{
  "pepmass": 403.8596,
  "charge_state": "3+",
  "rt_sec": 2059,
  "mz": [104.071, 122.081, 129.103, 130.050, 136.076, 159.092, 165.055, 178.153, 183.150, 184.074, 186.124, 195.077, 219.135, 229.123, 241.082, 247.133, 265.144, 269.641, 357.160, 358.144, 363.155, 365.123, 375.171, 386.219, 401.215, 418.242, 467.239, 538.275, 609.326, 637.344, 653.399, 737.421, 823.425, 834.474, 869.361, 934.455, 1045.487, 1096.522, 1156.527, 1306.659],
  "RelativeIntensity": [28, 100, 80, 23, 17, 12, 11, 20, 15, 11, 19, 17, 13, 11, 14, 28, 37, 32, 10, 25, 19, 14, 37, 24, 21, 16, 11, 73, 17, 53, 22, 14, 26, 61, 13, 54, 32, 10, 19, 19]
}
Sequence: EEQWVHREP, 99%
Modified residues: none
Chemical formula: C53H76N16O17
Calculated mass: 1208.5574 Da
Precursor mass error: -0.4 ppm
Protein match: Histone-lysine N-methyltransferase ASH1L (ASH1L, Q9NR48)
Taxon: Homo sapiens
Residues whose order the peaks leave open: E1-Q3, R7-P9
Peaks accounted for: immonium W 159.092, b2-H2O 241.082, y4²⁺ 269.641, y3 401.215, y7-H2O²⁺ 467.239, y4 538.275, y5 637.344, y6 823.425, y7-NH3 934.455

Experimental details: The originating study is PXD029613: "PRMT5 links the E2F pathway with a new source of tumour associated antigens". The sample was sourced from Homo sapiens. Sample conditions: strain: HCT116; material: colon cancer cells. The peptides were measured without protease digestion. These spectra were measured on Orbitrap Fusion Lumos.